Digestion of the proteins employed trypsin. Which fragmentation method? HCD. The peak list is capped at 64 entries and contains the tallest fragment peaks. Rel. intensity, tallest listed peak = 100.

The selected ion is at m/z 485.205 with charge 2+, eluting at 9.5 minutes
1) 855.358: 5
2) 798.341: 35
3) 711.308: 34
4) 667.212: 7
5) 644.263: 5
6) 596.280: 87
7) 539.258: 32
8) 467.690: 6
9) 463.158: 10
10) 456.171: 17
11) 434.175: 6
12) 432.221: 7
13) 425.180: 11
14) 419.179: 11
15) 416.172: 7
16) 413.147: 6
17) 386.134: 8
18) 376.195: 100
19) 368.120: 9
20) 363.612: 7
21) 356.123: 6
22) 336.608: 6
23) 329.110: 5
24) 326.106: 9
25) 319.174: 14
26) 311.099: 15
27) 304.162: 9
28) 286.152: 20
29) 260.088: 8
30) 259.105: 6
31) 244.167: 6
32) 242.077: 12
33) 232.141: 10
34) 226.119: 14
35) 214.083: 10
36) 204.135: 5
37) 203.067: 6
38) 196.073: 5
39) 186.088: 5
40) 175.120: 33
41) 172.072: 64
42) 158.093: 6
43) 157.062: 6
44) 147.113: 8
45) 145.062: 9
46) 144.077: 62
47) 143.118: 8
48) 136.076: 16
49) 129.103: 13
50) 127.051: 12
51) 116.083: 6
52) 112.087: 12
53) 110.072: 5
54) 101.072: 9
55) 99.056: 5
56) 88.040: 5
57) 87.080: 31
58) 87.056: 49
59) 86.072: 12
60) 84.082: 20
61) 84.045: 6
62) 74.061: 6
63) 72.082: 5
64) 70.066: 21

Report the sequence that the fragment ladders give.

The precursor has m/z 485.205 and charge 2+, which gives a neutral mass of 968.395 Da.

y ions: C-terminus first, starting mass water plus a proton (19.018):
y1 175.120: +156.102 = R
y2 232.141: +57.021 = G
y3 319.174: +87.033 = S
y4 376.195: +57.021 = G
y5 539.258: +163.063 = Y
y6 596.280: +57.022 = G
y7 711.308: +115.028 = D
y8 798.341: +87.033 = S
y9 855.358: +57.017 = G
From the final y ion to the full peptide (MH+): 114.04 = G with the terminal +57.02

b ions: N-terminus first, starting mass one proton (1.007):
b2 172.072: +171.065 = maybe G + N; order not shown
b3 259.105: +87.033 = S

[Carbamidomethyl]-GGSDGYGSGR is the matched peptide, and its calculated mass is 968.395 Da.

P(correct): 85%
What each peak is: y1+ = 175.12, y2+ = 232.14, y3+ = 319.17, y4+ = 376.20, y5+ = 539.26, y6+ = 596.28, y7+ = 711.31, y8+ = 798.34, y9+ = 855.36, b2+ = 172.07, b3+ = 259.11, y1-NH3+ = 158.09, y9-H2O++ = 419.18, b4-H2O+ = 356.12, b5-H2O+ = 413.15, a1+ = 87.06, a2+ = 144.08, internal GS-H2O = 127.05, internal GS = 145.06, internal SD = 203.07, internal GSD-H2O = 242.08, internal GSD = 260.09, imm. D = 88.04, imm. R-NH3 = 112.09, imm. Y = 136.08